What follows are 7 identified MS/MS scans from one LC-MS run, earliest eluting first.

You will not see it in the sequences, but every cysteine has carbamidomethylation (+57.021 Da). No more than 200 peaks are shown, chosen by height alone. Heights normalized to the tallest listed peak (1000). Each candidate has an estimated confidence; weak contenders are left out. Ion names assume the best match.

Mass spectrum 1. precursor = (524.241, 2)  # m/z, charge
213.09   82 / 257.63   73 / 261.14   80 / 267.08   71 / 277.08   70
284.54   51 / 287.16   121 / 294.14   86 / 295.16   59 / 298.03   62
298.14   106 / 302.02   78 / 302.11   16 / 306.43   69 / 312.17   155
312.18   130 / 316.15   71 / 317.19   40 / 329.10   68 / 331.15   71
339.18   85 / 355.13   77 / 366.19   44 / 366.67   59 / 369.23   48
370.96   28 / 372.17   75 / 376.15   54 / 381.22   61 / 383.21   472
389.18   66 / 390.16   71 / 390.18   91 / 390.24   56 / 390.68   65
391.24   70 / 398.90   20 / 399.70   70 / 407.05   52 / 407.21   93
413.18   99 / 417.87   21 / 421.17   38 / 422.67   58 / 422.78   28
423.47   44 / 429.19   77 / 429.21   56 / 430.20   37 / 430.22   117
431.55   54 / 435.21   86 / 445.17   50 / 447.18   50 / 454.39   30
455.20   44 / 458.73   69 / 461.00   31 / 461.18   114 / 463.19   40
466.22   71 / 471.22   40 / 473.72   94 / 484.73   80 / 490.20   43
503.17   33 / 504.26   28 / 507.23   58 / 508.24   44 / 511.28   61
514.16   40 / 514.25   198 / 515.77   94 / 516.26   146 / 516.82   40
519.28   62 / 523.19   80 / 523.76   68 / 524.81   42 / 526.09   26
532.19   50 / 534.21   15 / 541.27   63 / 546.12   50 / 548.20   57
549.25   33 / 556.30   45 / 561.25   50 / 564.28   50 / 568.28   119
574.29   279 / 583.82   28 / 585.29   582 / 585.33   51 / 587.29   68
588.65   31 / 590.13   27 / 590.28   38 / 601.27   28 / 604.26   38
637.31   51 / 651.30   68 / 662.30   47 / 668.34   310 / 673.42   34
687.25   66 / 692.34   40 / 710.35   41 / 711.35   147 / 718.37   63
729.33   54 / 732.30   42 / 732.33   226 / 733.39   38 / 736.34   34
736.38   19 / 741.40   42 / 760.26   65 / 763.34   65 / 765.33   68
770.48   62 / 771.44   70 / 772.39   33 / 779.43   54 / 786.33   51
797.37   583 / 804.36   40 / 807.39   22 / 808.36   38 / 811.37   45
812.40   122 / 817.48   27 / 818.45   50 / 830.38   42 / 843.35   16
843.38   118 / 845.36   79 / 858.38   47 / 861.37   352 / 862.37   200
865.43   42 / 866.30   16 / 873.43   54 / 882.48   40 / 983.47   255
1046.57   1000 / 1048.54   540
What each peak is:
mz,ion
797.37,y7-64
585.29,y5
383.21,y3
861.37,y7
732.33,y6
862.37,y7 13C
514.25,y4
312.18,y2
298.14,b3-18
257.63,y4^2
316.15,b3
295.16,y2-17
366.67,y6^2
422.67,y7-17^2
376.15,internal-VEM[+15.9949]
445.17,b4-18
366.19,y3-17
463.19,b4
601.27,b6-64
Candidate: SVEM[+15.9949]AMAHR (near certain, 99%)
Theoretical neutral mass: 1046.4637 Da
Likely interfering peptide: SFTHAADAAR/2 at m/z 523.76, with y3 317.19, y6 574.29, y7 711.35, y8 812.40

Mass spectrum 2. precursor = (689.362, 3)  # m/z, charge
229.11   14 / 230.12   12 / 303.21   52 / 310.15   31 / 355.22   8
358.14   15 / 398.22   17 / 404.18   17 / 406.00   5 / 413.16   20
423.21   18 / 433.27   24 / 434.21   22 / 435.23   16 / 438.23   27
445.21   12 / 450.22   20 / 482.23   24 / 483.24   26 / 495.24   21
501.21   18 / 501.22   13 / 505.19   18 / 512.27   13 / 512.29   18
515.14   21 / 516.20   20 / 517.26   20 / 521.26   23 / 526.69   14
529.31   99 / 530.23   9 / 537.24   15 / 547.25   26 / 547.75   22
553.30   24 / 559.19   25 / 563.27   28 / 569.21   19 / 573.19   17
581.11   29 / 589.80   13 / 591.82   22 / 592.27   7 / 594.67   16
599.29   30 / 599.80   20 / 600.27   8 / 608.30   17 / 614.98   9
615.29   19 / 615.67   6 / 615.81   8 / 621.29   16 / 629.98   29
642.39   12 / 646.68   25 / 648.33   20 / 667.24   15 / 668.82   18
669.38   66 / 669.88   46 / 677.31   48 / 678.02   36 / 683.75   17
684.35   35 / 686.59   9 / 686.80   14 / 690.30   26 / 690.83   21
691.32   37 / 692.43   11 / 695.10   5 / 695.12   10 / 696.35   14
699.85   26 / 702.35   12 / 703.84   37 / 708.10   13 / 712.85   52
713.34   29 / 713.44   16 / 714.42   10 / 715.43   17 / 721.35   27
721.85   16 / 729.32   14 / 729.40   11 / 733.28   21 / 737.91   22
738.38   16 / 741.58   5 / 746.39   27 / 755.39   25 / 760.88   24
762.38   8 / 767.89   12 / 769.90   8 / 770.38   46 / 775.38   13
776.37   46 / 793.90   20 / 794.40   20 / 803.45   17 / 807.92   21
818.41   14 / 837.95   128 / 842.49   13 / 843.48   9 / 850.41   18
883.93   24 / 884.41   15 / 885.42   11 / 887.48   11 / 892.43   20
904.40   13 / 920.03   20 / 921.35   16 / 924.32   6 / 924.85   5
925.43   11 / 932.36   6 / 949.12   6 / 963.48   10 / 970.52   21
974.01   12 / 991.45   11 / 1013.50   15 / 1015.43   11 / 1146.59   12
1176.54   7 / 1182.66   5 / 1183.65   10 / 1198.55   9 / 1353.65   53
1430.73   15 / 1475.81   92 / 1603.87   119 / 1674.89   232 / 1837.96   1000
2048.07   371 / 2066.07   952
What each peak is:
mz,ion
1837.96,y15
2066.07,p
1674.89,y14
837.95,y14^2
1603.87,y13
529.31,y4
669.38,y11^2
1353.65,b11
712.85,b12^2
303.21,y2
677.31,b11^2
669.88,y11^2 13C
703.84,b12-18^2
483.24,b8-17^2
547.25,b9-18^2
760.88,b13-17^2
434.21,b7-18^2
547.75,b9-18^2 13C
737.91,y12^2
793.90,y13-17^2
794.40,y13-17^2 13C
501.21,internal-YAEH
512.29,y4-17
668.82,b11-17^2
423.21,internal-EHR
713.44,y6
229.11,b2
729.32,b6
842.49,y7
642.39,y5
445.21,b4-18
729.40,y12-17^2
592.27,b5
Candidate: EVYAEHRPELEAIPEKR (near certain, 99%)
Theoretical neutral mass: 2065.0593 Da

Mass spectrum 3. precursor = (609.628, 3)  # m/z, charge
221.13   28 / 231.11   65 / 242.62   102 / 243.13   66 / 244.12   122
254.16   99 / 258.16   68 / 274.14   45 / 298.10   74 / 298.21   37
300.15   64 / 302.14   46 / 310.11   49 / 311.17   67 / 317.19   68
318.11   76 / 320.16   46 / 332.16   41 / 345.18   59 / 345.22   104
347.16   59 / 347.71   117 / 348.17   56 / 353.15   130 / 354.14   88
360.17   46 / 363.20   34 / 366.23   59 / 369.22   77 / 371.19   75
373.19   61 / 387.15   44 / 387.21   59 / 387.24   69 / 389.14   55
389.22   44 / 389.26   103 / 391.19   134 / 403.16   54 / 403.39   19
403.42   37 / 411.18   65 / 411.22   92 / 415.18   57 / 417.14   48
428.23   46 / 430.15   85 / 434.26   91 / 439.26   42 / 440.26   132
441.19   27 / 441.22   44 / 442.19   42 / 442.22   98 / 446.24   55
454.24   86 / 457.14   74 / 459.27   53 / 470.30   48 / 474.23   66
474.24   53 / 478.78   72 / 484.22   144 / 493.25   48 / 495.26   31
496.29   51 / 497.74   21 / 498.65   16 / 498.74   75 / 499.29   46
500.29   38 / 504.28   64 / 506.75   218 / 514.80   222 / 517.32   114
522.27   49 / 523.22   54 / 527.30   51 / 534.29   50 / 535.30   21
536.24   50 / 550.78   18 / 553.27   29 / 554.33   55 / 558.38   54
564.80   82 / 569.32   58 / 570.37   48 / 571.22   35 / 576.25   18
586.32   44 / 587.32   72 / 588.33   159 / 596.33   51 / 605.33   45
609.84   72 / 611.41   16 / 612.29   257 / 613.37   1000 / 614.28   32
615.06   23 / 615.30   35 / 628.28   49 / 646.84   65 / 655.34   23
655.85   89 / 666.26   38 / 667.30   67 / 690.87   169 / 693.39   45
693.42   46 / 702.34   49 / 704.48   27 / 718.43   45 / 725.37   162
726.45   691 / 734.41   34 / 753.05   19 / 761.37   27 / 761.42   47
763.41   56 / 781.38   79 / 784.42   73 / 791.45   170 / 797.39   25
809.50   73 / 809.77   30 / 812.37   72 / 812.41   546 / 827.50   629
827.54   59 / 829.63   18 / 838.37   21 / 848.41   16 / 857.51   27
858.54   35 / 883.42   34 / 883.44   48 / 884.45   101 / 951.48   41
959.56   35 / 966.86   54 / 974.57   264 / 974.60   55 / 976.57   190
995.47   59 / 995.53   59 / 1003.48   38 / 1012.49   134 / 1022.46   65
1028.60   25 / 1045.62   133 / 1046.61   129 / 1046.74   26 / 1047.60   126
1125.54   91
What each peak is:
mz,ion
812.41,y8
612.29,y6
506.75,y10^2
690.87,y14^2
725.37,y7
484.22,y4
1012.49,y10
242.62,y4^2
442.22,y9^2
298.10,b3-18
646.84,y13-17^2
995.47,y10-17
883.44,y9
571.22,b6-18
797.39,b8-18
655.34,y13^2
497.74,y10-18^2
Candidate: EADMAALIEASLGAHGDR (very likely, 90%)
Theoretical neutral mass: 1825.8629 Da
Likely interfering peptide: TAAFTLPLIDR/2 at m/z 609.35, with b6 605.33, y5 613.37, y7 827.50, y8 974.57

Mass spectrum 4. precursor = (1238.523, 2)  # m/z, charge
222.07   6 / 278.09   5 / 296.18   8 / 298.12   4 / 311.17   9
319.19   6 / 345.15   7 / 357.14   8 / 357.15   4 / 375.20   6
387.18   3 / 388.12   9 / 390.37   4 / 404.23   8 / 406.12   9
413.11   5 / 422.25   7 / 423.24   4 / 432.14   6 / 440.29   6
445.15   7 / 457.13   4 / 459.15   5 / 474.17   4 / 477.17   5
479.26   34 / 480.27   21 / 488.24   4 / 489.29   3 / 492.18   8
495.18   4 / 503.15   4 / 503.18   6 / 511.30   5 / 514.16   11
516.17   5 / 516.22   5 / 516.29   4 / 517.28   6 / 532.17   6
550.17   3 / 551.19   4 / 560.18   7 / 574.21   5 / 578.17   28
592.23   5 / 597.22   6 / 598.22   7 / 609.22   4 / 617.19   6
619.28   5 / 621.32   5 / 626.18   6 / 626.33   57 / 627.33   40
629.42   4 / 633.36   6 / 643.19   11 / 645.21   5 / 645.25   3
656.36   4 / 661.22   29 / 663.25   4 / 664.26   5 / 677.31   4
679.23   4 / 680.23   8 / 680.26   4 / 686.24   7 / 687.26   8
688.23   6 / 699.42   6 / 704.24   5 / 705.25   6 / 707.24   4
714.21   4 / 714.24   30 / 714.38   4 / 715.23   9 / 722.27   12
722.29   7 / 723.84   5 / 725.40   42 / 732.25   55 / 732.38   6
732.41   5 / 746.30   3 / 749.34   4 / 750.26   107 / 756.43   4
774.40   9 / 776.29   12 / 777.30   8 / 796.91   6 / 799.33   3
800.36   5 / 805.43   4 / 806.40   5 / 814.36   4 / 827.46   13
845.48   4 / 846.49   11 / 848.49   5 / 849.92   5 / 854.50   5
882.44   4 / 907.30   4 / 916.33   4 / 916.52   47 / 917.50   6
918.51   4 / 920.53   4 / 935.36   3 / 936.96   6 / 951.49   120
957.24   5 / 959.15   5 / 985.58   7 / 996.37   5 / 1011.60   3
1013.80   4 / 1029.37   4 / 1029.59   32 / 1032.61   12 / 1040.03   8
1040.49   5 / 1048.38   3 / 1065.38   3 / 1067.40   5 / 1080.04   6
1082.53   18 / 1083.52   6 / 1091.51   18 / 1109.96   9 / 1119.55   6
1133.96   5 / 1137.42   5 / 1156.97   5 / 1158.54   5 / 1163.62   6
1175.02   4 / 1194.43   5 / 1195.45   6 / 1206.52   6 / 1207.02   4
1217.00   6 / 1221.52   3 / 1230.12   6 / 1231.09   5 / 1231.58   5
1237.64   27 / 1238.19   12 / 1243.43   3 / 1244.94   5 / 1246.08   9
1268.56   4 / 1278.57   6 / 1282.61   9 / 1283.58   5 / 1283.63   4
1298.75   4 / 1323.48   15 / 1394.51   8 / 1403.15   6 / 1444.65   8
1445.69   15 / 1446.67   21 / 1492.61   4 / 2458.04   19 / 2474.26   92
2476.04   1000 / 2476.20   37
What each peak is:
mz,ion
2476.04,p
951.49,y8
750.26,b7
626.33,y5
732.25,b7-18
725.40,y6
627.33,y5 13C
479.26,y4
661.22,b6-18
578.17,b5
480.27,y4 13C
1082.53,y9
1323.48,b12
722.27,a7
388.12,b3-18
406.12,b3
1282.61,y11
1394.51,b13
404.23,y3-18
445.15,b4-18
560.18,b5-18
422.25,y3
1195.45,b11 13C
574.21,internal-PSMEE
1194.43,b11
679.23,b6
916.33,b9-18
1065.38,b10
Candidate: EEM[+15.9949]GDTAPSMEEAMPEVFGQFK (very likely, 90%)
Theoretical neutral mass: 2475.0280 Da

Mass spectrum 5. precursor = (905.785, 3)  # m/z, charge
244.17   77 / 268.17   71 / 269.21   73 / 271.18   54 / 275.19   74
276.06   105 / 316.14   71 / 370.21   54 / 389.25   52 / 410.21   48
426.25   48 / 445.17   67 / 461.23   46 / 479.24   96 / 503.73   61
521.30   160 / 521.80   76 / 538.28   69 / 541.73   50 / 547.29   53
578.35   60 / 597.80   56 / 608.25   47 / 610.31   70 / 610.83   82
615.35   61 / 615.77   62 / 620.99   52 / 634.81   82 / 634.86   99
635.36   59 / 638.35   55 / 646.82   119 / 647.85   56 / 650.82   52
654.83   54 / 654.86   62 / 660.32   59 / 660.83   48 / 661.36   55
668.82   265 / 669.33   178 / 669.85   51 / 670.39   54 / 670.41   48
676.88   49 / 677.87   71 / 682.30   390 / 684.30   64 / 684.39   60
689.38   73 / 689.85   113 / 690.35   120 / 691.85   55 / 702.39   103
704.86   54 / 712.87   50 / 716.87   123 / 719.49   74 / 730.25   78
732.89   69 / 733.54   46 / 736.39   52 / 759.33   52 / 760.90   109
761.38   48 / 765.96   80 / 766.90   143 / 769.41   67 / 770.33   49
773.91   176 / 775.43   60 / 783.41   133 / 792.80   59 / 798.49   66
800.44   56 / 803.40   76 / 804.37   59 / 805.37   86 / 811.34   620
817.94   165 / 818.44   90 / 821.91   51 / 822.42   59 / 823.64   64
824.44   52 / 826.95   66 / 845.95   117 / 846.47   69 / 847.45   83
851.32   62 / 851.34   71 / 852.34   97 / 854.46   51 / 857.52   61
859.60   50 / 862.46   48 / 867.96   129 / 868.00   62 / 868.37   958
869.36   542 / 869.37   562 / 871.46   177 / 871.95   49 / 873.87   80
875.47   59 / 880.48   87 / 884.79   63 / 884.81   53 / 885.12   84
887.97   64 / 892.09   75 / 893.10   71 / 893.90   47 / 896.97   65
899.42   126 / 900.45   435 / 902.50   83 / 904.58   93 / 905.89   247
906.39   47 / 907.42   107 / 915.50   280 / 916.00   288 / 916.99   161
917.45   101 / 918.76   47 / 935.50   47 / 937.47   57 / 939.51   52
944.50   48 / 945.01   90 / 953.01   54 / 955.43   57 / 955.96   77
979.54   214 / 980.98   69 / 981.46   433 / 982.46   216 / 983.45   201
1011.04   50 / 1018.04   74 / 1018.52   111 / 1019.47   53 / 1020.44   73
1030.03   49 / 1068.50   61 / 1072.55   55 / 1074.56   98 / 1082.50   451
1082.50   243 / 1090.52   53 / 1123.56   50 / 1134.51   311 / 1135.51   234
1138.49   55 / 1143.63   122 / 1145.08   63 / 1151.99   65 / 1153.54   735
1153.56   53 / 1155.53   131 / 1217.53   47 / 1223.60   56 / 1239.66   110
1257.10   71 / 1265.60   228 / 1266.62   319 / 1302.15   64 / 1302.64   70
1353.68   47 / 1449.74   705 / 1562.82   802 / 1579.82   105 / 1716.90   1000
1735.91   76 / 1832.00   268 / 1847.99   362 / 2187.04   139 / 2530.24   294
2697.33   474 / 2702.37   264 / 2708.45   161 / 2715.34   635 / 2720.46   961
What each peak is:
mz,ion
1716.90,b17-18
868.37,y7
1562.82,b15
1153.54,y10
1449.74,b14
2715.34,p
811.34,y6
869.37,y7 13C
1082.50,y9
981.46,y8
682.30,y5
1847.99,b18
1266.62,y11
916.00,b18-18^2 13C
915.50,b18-18^2
668.82,b13^2
982.46,y8 13C
669.33,b13^2 13C
867.96,b17^2
690.35,y12^2
917.45,y8-64
1074.56,b21^2
945.01,b19-17^2 13C
1257.10,y23-18^2
851.34,y7-17
610.31,b7-18
660.32,b13-17^2
804.37,y7-64
953.01,b19^2
410.21,b5-18
944.50,b19-17^2
Candidate: LAGGETVQDHLTNLIATIGENM[+15.9949]M[+15.9949]VR (very likely, 90%)
Theoretical neutral mass: 2714.3368 Da

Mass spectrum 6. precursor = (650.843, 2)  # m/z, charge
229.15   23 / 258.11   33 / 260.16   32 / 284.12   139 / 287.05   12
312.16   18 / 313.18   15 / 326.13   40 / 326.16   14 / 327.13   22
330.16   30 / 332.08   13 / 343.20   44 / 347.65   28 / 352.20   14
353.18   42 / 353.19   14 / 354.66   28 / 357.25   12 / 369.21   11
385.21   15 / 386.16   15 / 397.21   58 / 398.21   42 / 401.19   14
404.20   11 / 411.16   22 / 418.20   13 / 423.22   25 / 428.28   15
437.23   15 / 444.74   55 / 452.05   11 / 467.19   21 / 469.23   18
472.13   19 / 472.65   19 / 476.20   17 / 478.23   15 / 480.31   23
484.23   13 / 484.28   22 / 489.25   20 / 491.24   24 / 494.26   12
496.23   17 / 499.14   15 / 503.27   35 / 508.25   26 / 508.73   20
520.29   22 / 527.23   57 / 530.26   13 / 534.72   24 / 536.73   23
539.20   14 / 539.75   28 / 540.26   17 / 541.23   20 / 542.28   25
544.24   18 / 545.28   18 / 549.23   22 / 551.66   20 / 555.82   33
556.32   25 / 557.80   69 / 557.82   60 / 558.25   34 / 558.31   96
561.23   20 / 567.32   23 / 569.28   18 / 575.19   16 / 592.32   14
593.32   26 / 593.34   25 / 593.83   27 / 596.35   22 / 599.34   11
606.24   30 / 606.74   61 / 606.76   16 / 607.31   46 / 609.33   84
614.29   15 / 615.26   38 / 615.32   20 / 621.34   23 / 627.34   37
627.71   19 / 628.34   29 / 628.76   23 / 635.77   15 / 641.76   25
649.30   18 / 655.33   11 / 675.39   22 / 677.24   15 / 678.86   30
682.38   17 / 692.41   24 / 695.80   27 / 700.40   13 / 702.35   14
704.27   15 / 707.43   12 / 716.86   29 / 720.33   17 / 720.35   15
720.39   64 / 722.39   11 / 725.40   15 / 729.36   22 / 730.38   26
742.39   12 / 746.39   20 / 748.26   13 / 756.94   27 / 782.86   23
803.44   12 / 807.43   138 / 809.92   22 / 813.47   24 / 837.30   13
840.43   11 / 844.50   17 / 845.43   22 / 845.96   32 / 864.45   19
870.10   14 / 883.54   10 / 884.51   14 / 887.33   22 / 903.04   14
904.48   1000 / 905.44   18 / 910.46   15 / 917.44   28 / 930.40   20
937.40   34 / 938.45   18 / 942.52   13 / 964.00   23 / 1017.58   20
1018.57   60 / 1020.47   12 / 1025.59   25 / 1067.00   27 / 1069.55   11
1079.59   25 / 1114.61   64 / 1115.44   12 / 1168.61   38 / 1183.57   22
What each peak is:
mz,ion
904.48,y8
284.12,b3
807.43,y7
1114.61,y10
720.39,y6
557.82,y10^2
397.21,b4
607.31,y5
1168.61,y11-17
627.34,internal-PSLSEL
628.34,internal-PSLSEL 13C
593.83,y11^2 13C
593.32,y11^2
520.29,y4
1017.58,y9
385.21,internal-PSLS
910.46,b9
494.26,b5
369.21,a4
Candidate: DAPLPSLSELMK (near certain, 99%)
Theoretical neutral mass: 1299.6744 Da

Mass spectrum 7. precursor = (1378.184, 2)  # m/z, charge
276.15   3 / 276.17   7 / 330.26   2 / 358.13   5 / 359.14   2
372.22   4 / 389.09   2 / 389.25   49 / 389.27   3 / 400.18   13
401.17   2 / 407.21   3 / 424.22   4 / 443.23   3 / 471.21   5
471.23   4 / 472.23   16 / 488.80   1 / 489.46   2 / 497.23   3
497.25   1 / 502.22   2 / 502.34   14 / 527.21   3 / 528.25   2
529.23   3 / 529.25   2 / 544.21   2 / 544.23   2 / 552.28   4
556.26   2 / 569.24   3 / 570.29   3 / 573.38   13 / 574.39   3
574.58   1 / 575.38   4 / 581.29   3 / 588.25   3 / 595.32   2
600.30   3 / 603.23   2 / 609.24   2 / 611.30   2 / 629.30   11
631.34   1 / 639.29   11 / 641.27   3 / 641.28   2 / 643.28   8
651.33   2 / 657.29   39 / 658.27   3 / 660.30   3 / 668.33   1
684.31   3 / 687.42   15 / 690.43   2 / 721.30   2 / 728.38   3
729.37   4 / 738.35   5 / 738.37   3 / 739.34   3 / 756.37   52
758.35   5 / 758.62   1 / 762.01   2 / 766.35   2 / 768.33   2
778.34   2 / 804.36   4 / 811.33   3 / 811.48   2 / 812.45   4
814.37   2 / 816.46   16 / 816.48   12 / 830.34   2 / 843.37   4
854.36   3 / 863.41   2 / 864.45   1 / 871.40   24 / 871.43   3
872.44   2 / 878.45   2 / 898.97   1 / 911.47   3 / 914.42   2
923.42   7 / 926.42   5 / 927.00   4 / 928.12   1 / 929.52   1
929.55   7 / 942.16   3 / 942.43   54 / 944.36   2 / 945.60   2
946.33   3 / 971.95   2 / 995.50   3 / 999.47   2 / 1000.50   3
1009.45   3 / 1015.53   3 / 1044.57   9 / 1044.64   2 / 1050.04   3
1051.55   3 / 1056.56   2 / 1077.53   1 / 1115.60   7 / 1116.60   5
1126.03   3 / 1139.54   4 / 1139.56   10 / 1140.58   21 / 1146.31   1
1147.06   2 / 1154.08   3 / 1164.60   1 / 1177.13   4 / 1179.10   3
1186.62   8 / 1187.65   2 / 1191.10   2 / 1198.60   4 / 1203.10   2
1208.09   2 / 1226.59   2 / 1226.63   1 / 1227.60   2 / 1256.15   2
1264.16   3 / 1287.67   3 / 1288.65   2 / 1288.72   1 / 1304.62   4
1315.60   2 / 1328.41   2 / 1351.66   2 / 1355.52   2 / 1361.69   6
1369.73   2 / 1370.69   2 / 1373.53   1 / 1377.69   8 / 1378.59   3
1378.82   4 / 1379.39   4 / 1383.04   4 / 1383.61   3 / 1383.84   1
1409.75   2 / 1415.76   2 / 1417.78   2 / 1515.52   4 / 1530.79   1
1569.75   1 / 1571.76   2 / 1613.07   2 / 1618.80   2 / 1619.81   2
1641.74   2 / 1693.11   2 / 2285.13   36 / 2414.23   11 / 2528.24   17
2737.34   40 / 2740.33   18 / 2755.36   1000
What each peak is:
mz,ion
2755.36,p
942.43,b9
756.37,b7
389.25,y3
657.29,b6
2285.13,y21
871.40,b8
816.46,y7
687.42,y6
502.34,y4
400.18,b4
573.38,y5
639.29,b6-18
629.30,a6
1044.57,y9
1186.62,y11
276.17,y2
929.55,y8
1115.60,y10
1116.60,y10 13C
738.35,b7-18
471.21,b5
1198.60,y23-17^2
372.22,y3-17
739.34,b7-17
854.36,b8-17
1050.04,y20^2
1287.67,y12
1000.50,y19^2
1415.76,y13
898.97,y17-17^2
1530.79,y14
Candidate: DINGAWVDAPVSDQTAADIENAILTR (very likely, 90%)
Theoretical neutral mass: 2754.3461 Da

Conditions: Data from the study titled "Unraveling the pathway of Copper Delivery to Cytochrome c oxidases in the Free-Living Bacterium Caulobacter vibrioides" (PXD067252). This sample is of Caulobacter vibrioides NA1000 origin. The sample: strain: NA1000; material: whole cells. The digestion used trypsin. Data acquired on timsTOF Pro.